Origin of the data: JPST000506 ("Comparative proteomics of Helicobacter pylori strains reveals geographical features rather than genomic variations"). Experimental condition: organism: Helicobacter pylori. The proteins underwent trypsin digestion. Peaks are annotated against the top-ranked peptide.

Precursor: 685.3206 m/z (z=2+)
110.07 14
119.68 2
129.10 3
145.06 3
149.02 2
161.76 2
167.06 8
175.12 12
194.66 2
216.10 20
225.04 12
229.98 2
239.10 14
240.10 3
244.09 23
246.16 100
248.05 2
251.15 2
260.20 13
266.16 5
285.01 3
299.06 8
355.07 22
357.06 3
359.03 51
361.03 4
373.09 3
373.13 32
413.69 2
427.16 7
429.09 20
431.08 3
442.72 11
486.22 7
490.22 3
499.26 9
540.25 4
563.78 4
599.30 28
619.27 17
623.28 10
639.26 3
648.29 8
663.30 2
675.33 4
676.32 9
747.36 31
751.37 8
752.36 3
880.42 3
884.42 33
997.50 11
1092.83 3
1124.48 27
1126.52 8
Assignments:
ion	m/z
y1+ +R	175.12
y2+ +A	246.16
y4+ +ED	490.22
y5+ +E	619.27
y6+ +K	747.36
y7+ +H	884.42
y7++	442.72
y8+ +L	997.50
y8++	499.26
y9++ +E	563.78
y10++ +A	599.30
b2+ +[Carbamidomethyl]-DA	244.09
b3+ +E	373.13
b4+ +L	486.22
b5+ +H	623.28
b6+ +K	751.37
b7+ +E	880.42
b9+ +ED	1124.48
a1+	145.06
a2+	216.10
p-H2O++	676.32
internal LH	251.15
internal HK	266.16
H immonium	110.07
Top hit: [Carbamidomethyl]-DAELHKEEDAR
Assignment confidence: likely
Other possibilities: D[Carbamidomethyl]AELHKEEDAR (unlikely)
The fragments leave the site open.
From protein: Chaperone protein DnaK (dnaK, Q9ZMW4); Protein positions: 512-522; Precursor neutral mass: 1368.627 Da